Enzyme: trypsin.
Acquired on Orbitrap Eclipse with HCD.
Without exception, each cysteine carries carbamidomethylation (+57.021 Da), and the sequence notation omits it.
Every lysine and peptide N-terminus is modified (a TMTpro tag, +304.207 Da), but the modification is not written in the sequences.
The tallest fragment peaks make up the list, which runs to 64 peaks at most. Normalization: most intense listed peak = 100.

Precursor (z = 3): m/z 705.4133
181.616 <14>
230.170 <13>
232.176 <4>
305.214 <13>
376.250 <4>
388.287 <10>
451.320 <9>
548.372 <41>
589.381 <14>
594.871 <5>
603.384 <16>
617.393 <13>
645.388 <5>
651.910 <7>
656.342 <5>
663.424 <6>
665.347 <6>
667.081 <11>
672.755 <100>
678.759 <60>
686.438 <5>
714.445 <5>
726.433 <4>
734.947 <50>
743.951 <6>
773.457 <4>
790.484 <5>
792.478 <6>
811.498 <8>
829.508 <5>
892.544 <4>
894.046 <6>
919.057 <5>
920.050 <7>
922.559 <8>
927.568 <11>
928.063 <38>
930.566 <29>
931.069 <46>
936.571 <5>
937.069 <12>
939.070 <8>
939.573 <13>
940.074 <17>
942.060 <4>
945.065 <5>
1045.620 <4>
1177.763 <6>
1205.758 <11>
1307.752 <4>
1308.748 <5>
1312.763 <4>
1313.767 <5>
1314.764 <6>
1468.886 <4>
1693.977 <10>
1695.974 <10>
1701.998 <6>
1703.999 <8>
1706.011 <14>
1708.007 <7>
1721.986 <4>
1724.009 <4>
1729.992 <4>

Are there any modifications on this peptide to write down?
Yes, namely phosphorylation on S9.

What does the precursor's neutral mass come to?
2113.218 Da, which is the difference m/z − 1.00728 multiplied by 3.

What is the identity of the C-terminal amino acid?
That is lysine (K).

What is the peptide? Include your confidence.
AGRPSKPPS[Phospho]PK 99%

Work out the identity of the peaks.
[(451.320, "y1"), (548.372, "y2"), (376.250, "b1"), (589.381, "b3"), (773.457, "b5"), (1205.758, "b6"), (603.384, "b6(2+)"), (651.910, "b7(2+)"), (617.393, "y3-H3PO4"), (714.445, "y4-H3PO4"), (811.498, "y5-H3PO4"), (594.871, "b6-NH3(2+)"), (1468.886, "b9-H3PO4"), (734.947, "b9-H3PO4(2+)"), (1177.763, "a6"), (672.755, "precursor-H3PO4(3+)"), (305.214, "tag ion")]

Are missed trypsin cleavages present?
None were missed.

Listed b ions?
b1, b3, b5, b6 and b7.